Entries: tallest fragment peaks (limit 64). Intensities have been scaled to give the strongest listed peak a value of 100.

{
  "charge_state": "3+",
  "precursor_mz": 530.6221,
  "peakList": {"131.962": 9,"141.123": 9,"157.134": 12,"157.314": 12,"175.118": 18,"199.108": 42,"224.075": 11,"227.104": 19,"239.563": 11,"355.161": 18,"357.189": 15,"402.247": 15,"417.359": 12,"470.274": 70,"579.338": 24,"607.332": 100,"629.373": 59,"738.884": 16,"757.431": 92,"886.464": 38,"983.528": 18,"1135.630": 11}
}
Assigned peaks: 175.118: y1; 402.247: y3; 629.373: y5; 757.431: y6; 983.528: y8; 738.884: y12(2+); 470.274: b4; 607.332: b5; 157.134: a2; 579.338: a5; 199.108: internal PE-28; 227.104: internal PE; 355.161: internal PEQ; 357.189: internal AER
Leading candidate: LAERHPEQVQNLR - 0.99
Mods: none; Formula: C67H112N24O21; Mass error: +0.7 ppm; Explained intensity: 82%; Backbone bonds with an ion: 7 of 12; Protein: 4-aminobutyrate aminotransferase (BJF96_g9582, A0A2J8CPC2); Taxon: Verticillium dahliae; Precursor neutral mass: 1588.844 Da; Order not shown by the fragments: A2-R4, P6-E7, V9-Q10, N11-L12

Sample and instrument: Sample species: Verticillium dahliae JR2. Recorded for this sample: strain: JR2; material: mycelium; medium: potato dextrose medium; time: 72 h growth; extract: GFP-Trap affinity pull-down. Digest: trypsin. The instrument used was Q Exactive HF. Peaks come from MaxQuant's processed lists, in which most multiply charged fragments are given as 1+.